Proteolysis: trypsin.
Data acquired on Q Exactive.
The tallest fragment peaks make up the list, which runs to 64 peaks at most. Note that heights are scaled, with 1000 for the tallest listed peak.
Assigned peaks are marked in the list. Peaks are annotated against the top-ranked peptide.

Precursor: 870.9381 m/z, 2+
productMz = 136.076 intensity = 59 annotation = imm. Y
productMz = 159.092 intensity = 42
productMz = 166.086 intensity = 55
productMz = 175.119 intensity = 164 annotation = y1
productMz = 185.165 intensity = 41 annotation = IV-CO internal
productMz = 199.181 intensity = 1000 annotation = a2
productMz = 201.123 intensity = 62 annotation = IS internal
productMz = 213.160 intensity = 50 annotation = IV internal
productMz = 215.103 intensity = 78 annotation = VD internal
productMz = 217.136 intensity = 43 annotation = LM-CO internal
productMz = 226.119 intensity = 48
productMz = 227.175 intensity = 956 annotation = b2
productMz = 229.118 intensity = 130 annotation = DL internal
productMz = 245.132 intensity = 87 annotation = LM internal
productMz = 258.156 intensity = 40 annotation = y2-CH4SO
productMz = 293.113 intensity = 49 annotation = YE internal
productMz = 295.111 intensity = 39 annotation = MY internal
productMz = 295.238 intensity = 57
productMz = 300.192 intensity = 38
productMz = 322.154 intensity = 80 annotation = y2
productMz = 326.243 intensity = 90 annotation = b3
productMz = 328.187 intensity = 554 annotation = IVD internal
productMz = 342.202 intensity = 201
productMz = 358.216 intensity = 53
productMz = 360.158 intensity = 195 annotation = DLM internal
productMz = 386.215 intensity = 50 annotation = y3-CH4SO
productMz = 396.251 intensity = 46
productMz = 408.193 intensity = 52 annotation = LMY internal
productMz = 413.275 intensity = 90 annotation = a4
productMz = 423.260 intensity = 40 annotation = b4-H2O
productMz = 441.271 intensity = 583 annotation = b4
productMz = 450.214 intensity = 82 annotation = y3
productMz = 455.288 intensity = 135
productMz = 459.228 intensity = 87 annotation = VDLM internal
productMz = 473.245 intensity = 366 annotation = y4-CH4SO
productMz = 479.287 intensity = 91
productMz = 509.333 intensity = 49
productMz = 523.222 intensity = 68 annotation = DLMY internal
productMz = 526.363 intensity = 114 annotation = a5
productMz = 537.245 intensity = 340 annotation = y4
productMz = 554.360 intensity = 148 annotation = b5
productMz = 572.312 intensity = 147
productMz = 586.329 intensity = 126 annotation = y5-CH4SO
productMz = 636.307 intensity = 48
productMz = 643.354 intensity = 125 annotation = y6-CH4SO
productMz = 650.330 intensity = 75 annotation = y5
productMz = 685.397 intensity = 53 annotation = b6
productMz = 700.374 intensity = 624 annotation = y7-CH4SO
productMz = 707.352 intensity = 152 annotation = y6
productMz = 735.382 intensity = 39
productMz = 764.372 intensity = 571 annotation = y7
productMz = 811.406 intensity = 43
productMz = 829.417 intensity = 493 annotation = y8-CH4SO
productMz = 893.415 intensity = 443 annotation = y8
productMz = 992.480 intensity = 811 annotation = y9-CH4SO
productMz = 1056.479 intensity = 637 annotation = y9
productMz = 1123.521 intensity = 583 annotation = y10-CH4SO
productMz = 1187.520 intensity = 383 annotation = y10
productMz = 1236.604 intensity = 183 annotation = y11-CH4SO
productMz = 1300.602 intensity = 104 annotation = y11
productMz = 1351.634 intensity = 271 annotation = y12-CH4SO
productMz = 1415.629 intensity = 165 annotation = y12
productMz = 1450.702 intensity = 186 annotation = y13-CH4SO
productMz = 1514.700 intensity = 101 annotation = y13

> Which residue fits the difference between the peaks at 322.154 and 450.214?
For a gap of 128.060, the match is glutamine (Q), with residue mass 128.059.

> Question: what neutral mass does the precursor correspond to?
1739.862 Da, which is the difference m/z − 1.00728 multiplied by 2.

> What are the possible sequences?
  LIVDLMYEGGISQM[Oxidation]R [99%]

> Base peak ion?
You are looking at a2 at m/z 199.181, which corresponds to the first 2 residues (LI), charge 1+, minus CO.

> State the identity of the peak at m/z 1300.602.
m/z 1300.602 is due to y11, that is, the last 11 residues (LMYEGGISQMR), charge 1+.

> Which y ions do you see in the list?
y1, y2, y3, y4, y5, y6, y7, y8, y9, y10, y11, y12 and y13.